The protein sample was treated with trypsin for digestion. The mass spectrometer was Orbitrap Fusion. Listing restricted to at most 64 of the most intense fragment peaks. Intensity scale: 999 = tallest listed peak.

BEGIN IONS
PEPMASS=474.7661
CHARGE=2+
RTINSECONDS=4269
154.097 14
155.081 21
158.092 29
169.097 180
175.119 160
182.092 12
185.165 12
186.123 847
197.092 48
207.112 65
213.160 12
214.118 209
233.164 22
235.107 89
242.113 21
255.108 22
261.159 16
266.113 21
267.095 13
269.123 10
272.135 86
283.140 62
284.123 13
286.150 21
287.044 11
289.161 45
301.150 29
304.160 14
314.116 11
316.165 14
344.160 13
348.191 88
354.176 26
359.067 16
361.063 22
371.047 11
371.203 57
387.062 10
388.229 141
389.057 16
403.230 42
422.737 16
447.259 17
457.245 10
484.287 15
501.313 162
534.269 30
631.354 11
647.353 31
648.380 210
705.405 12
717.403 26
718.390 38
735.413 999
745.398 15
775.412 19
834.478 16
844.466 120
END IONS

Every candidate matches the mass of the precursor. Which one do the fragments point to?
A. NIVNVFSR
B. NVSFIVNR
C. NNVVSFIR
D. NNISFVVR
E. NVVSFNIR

The answer is B, NVSFIVNR. b and y ions matched to peaks: 2 for A, 9 for B, 2 for C, 2 for D and 4 for E.

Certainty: high
Fragment matches: 158.092 y_1-NH3, 175.119 y_1, 185.165 internal IV-CO, 186.123 a_2, 197.092 b_2-NH3, 207.112 internal SF-CO, 213.160 internal IV, 214.118 b_2, 233.164 internal FI-CO, 235.107 internal SF, 261.159 internal FI, 272.135 y_2-NH3, 283.140 b_3-H2O, 284.123 b_3-NH3, 289.161 y_2, 301.150 b_3, 348.191 internal SFI, 371.203 y_3-NH3, 388.229 y_3, 447.259 internal VSFI, 484.287 y_4-NH3, 501.313 y_4, 631.354 y_5-NH3, 648.380 y_5, 717.403 y_6-H2O, 718.390 y_6-NH3, 735.413 y_6, 834.478 y_7